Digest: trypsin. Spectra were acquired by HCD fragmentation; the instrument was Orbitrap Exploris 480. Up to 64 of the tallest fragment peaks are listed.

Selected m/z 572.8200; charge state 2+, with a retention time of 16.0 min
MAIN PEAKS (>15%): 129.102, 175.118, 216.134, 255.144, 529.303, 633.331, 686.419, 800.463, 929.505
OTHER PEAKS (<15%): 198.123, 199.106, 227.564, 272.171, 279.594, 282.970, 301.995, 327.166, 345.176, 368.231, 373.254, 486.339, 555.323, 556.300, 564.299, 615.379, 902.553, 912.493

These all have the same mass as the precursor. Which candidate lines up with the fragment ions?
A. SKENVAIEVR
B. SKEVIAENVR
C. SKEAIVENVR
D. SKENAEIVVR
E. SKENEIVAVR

SKENAEIVVR, candidate D.

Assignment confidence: very high
Peak labels:
929.505  y8
800.463  y7
216.134  b2
529.303  y9++
175.118  y1
686.419  y6
615.379  y5
345.176  b3
373.254  y3
327.166  b3-H2O
198.123  b2-H2O
486.339  y4
199.106  b2-NH3